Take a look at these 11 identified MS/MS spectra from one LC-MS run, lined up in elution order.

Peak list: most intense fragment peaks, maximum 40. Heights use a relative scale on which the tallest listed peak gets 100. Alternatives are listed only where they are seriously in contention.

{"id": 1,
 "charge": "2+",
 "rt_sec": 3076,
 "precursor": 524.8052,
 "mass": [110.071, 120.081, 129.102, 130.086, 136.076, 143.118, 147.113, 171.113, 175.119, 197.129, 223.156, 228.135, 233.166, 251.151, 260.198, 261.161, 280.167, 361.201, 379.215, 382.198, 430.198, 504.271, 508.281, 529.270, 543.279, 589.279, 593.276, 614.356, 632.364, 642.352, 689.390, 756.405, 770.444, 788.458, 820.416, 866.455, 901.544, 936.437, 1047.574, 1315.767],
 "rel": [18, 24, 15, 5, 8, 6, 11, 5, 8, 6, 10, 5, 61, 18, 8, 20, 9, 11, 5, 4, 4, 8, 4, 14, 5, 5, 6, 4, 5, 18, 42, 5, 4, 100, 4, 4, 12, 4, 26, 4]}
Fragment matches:
120.081,imm(F)
129.102,y1-H2O
130.086,y1-NH3
147.113,y1
233.166,a2
260.198,y2
261.161,b2
430.198,int. GKDE
504.271,y4
614.356,y5-H2O
632.364,y5
642.352,b6-H2O
689.390,y6
770.444,y7-H2O
788.458,y7
901.544,y8
Peptide call: FIVGKDELK
How sure: 0.99

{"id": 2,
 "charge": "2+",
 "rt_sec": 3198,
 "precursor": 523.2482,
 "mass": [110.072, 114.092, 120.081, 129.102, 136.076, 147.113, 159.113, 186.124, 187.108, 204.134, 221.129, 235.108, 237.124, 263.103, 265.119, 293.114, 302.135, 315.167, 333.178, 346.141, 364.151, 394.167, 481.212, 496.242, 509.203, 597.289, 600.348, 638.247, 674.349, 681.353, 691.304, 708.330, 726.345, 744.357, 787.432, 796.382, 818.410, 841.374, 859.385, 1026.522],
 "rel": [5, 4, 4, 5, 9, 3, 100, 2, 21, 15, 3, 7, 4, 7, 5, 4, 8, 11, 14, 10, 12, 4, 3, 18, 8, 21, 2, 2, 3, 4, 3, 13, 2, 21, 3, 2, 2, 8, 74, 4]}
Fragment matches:
120.081,imm(F)
129.102,y1-H2O
136.076,imm(Y)
147.113,y1
159.113,a2
186.124,y2-H2O
187.108,b2
204.134,y2
235.108,int. DF-CO
237.124,int. TY-CO
263.103,int. DF
265.119,int. TY
293.114,int. YE
302.135,b3
315.167,y3-H2O
333.178,y3
346.141,int. DFT-H2O
364.151,int. DFT
496.242,y4
597.289,y5
726.345,y6-H2O
744.357,y6
841.374,y7-H2O
859.385,y7
Peptide call: SVDFTYEGK
How sure: 0.99

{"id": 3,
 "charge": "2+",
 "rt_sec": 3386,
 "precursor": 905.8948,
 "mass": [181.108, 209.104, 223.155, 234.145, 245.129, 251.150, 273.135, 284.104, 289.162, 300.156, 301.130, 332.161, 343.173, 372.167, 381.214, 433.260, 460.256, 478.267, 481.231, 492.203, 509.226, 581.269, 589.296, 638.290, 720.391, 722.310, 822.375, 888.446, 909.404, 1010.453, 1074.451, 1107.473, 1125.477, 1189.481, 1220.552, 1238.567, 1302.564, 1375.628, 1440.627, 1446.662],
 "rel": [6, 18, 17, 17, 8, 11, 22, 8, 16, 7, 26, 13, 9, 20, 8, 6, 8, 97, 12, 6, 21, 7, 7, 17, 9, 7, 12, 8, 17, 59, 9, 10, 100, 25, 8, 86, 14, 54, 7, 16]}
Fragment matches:
273.135,a2
284.104,b2-NH3
289.162,y3
301.130,b2
372.167,b3
481.231,a4
492.203,b4-NH3
509.226,b4
581.269,y5
822.375,y8-CH4SO
909.404,y9-CH4SO
1010.453,y10-CH4SO
1074.451,y10
1125.477,y11-CH4SO
1189.481,y11
1238.567,y12-CH4SO
1302.564,y12
1375.628,y13-CH4SO
1446.662,y14-CH4SO
Peptide call: NWAHIDTSGTM[Oxidation]YEGGR
How sure: 0.90

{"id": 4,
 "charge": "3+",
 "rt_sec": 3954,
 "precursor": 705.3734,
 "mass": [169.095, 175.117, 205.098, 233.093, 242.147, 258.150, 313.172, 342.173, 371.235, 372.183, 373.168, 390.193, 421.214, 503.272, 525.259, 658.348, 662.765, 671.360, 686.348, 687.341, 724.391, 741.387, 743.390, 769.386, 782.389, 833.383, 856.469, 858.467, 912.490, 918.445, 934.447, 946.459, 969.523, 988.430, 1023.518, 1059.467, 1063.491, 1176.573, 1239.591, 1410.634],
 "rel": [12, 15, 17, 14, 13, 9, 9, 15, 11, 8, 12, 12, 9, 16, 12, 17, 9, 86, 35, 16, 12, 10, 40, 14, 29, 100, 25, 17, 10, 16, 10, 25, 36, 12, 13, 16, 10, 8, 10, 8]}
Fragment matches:
169.095,int. PA
242.147,int. LQ
258.150,b2
372.183,y3-H2O
373.168,y3-NH3
390.193,y3
421.214,b3
503.272,y4
525.259,int. PAIQD
671.360,y6
686.348,b6
741.387,y13-H2O(2+)
769.386,b7-CH4SO
782.389,y7-NH3
833.383,b7
912.490,y8
918.445,b16-NH3(2+)
946.459,b8
1023.518,y9-NH3
Peptide call: TRYPPAM[Oxidation]LQQLQPAIQDK
How sure: 0.90

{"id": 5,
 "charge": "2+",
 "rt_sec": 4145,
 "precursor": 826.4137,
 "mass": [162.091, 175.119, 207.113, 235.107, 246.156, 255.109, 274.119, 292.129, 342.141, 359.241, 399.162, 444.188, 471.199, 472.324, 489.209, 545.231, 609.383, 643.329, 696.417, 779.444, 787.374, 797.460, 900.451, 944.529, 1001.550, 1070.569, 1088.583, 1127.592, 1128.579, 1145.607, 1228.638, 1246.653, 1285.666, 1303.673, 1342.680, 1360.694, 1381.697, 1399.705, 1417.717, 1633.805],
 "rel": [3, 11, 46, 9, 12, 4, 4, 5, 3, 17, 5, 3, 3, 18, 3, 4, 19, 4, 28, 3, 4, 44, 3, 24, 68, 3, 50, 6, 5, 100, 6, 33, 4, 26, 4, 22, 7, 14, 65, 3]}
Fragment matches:
175.119,y1
207.113,a2
235.107,b2
246.156,y2
274.119,b3-H2O
292.129,b3
359.241,y3
472.324,y4
489.209,b6-H2O
609.383,y5
696.417,y6
779.444,y7-H2O
797.460,y7
944.529,y8
1001.550,y9
1070.569,y10-H2O
1088.583,y10
1127.592,y11-H2O
1128.579,y11-NH3
1145.607,y11
1228.638,y12-H2O
1246.653,y12
1285.666,y13-H2O
1303.673,y13
1342.680,y14-H2O
1360.694,y14
1399.705,y15-H2O
1417.717,y15
Peptide call: SFGGGTGSGFTSHLLAR
How sure: 0.99

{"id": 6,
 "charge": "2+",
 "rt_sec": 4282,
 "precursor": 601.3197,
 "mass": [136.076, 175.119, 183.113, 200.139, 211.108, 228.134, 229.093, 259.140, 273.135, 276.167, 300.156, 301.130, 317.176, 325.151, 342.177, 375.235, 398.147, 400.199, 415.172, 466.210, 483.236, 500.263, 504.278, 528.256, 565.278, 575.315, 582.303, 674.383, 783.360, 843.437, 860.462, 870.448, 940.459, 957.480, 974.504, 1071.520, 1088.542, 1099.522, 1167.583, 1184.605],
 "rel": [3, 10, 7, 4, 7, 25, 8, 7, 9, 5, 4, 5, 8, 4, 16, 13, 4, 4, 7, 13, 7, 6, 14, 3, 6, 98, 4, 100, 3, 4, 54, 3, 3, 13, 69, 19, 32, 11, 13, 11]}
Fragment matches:
175.119,y1
200.139,a2
211.108,b2-NH3
228.134,b2
229.093,int. NN
259.140,y2-NH3
273.135,int. NW-CO
276.167,y2
300.156,int. VAE
301.130,int. NW
325.151,b3-NH3
342.177,b3
375.235,y3
400.199,int. NWV
415.172,int. NNW
500.263,a4
504.278,y4
528.256,b4
575.315,y5
674.383,y6
843.437,y7-NH3
860.462,y7
957.480,y8-NH3
974.504,y8
1071.520,y9-NH3
1088.542,y9
Peptide call: INNWVAEVTR
How sure: 0.99

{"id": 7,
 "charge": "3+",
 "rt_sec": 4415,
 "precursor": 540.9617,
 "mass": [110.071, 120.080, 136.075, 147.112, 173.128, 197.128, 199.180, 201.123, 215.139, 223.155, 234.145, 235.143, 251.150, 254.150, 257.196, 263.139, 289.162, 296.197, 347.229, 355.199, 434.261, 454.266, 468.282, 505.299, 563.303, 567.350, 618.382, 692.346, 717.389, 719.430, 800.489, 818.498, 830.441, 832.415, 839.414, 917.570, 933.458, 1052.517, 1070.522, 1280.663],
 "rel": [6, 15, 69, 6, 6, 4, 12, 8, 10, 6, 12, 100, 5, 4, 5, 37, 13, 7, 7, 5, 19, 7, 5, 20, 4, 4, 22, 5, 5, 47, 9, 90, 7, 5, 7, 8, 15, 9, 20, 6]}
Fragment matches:
110.071,imm(H)
199.180,a2
289.162,y2
717.389,y6
832.415,y7
933.458,y8
1052.517,y9-H2O
1070.522,y9
1280.663,y11
Peptide call: ILNPLHTDSLIDNR
How sure: 0.90
Apparently also in the isolation window: YVVTLASLSK [z=2] - y1 147.112, y2 234.145, b2 263.139, y3 347.229, y4 434.261, y5 505.299, y6 618.382, y7 719.430, y8 818.498, y9 917.570

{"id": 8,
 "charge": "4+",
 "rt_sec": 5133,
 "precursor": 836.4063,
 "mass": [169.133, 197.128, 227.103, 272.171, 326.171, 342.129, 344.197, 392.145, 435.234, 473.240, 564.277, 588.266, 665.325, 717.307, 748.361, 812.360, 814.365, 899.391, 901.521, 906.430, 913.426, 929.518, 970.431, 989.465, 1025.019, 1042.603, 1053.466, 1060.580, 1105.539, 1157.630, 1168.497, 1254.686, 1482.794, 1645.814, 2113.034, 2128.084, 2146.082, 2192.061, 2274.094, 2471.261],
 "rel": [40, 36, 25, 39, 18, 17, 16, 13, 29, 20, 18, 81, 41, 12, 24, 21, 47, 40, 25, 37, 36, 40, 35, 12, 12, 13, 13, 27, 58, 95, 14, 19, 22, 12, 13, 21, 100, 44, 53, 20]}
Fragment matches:
272.171,y2
326.171,int. PEV
342.129,int. EDP
344.197,int. PVF
392.145,int. FED
435.234,y3
473.240,int. PVFE
564.277,y4
588.266,int. PVFED
665.325,y5
748.361,y6-CH4SO
812.360,y6
899.391,y7
906.430,y8-CH4SO
970.431,y8
1053.466,y9-CH4SO
1168.497,y10-CH4SO
2113.034,y19-CH4SO
2274.094,y20
Peptide call: GVPVFEDPEVPPPRPTSPVLDM[Oxidation]ASM[Oxidation]TEYPR
How sure: 0.90

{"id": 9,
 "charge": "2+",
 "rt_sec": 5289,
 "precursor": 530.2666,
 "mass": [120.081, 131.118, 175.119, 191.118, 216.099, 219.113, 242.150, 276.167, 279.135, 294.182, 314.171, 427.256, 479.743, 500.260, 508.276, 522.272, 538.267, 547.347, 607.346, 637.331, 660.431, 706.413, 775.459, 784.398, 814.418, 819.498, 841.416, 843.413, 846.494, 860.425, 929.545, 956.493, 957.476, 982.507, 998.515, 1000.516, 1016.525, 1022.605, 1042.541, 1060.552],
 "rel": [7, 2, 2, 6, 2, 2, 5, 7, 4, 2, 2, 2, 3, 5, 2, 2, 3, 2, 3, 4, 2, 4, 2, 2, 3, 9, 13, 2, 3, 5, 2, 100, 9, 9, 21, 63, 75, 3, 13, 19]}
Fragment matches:
120.081,imm(F)
175.119,y1
191.118,a2
219.113,b2
276.167,y2
522.272,b5
538.267,y4
637.331,y5
784.398,y6
841.416,y7
Peptide call: AFGFVFDTR
How sure: 0.90

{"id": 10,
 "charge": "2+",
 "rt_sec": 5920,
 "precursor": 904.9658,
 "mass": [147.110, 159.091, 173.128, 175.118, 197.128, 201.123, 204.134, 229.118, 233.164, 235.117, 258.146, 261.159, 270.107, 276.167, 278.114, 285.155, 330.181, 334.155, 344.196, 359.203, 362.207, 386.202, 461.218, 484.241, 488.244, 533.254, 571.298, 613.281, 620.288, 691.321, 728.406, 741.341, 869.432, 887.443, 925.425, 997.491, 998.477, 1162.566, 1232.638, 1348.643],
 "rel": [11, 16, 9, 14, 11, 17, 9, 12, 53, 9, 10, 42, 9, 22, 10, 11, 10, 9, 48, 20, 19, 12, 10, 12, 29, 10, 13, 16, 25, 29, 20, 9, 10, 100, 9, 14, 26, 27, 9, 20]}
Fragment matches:
147.110,y1
159.091,imm(W)
173.128,int. TV-CO
197.128,int. PV
201.123,int. TV
233.164,a2
258.146,y2-NH3
261.159,b2
334.155,int. WF
344.196,b3-H2O
362.207,b3
386.202,y3-H2O
484.241,int. PVASE
533.254,y4
613.281,int. PVASEE
620.288,y5
691.321,y6
869.432,y8-H2O
887.443,y8
997.491,y9-H2O
998.477,y9-NH3
1162.566,y10
1348.643,y11
Peptide call: IFTVWFQPVASEEQK
How sure: 0.99

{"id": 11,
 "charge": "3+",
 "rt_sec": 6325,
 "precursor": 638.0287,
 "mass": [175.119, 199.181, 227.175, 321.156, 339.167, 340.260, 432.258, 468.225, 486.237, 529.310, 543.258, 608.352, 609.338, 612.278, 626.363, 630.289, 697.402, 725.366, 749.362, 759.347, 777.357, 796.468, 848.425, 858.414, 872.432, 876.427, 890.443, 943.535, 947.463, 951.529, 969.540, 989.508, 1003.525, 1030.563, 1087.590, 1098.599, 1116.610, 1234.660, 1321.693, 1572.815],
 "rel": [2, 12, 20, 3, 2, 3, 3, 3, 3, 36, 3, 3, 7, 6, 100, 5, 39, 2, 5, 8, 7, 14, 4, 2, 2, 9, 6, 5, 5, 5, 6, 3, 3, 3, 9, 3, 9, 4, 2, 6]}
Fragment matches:
175.119,y1
199.181,a2
227.175,b2
339.167,int. PGPS
340.260,b3
432.258,y4
486.237,int. PGPSF
529.310,y5
543.258,int. PGPSFG
608.352,y6-H2O
609.338,y6-NH3
626.363,y6
697.402,y7
796.468,y8
943.535,y9
951.529,b10-H2O
969.540,b10
1030.563,y10
1087.590,y11
1098.599,b11-H2O
1116.610,b11
1234.660,y12
1321.693,y13
1572.815,y16
Peptide call: LLLPGPSFGSFVAPPGTVR
How sure: 0.99

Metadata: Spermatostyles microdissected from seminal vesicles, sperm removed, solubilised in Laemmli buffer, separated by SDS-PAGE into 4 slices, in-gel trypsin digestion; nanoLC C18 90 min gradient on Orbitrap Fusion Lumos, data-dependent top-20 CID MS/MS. Proteins were digested with trypsin. The experiment used Orbitrap Fusion Lumos as its mass spectrometer.